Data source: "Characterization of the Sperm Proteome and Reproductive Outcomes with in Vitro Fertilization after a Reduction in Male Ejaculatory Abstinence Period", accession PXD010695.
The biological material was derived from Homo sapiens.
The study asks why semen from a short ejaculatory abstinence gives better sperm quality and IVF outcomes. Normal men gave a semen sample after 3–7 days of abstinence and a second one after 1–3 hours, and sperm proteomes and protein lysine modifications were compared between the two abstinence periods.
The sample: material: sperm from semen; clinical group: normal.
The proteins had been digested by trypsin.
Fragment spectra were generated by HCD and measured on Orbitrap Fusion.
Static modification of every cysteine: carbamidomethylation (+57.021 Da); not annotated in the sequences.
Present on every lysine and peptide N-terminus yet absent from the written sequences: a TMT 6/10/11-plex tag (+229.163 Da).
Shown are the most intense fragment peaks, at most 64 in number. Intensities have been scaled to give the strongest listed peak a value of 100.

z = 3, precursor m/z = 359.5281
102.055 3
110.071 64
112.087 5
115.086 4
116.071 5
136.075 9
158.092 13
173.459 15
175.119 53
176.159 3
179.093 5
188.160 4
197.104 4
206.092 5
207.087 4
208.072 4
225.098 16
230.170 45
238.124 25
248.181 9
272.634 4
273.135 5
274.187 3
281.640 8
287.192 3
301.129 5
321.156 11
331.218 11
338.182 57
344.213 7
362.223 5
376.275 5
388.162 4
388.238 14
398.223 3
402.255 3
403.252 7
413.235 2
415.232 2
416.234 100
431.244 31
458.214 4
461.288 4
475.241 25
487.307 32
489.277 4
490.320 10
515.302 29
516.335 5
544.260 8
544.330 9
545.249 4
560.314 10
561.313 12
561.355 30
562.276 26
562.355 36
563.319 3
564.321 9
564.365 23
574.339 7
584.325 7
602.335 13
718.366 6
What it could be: {"EGVSHYR": "99%"}
Molecular formula: C44[13C]4H74N13[15N]O14 | Theoretical neutral mass: 1075.5613 Da | Precursor error: +1.0 ppm | Intensity explained: 69% | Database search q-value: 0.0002 | Protein match: GPI-anchor transamidase component PIGT (PIGT, Q969N2)
Peaks accounted for:
102.055 3 E immonium
110.071 64 H immonium
112.087 5 R-NH3 immonium
115.086 4 unknown
116.071 5 unknown
136.075 9 Y immonium
158.092 13 y1-NH3
173.459 15 unknown
175.119 53 y1
176.159 3 unknown
179.093 5 unknown
188.160 4 unknown
197.104 4 internal-SH-CO
206.092 5 unknown
207.087 4 internal-SH-H2O
208.072 4 unknown
225.098 16 internal-SH
230.170 45 whole tag
238.124 25 y3²⁺
248.181 9 unknown
272.634 4 y4-H2O²⁺
273.135 5 internal-HY-CO
274.187 3 unknown
281.640 8 y4²⁺
287.192 3 unknown
301.129 5 internal-HY
321.156 11 y2-NH3
331.218 11 a1
338.182 57 y2
344.213 7 unknown
362.223 5 unknown
376.275 5 unknown
388.162 4 internal-SHY
388.238 14 a2
398.223 3 b2-H2O
402.255 3 unknown
403.252 7 unknown
413.235 2 unknown
415.232 2 unknown
416.234 100 b2
431.244 31 unknown
458.214 4 y3-NH3
461.288 4 unknown
475.241 25 y3
487.307 32 a3
489.277 4 unknown
490.320 10 unknown
515.302 29 b3
516.335 5 unknown
544.260 8 y4-H2O
544.330 9 unknown
545.249 4 y4-NH3
560.314 10 unknown
561.313 12 unknown
561.355 30 unknown
562.276 26 y4
562.355 36 unknown
563.319 3 unknown
564.321 9 unknown
564.365 23 unknown
574.339 7 a4
584.325 7 b4-H2O
602.335 13 b4
718.366 6 y6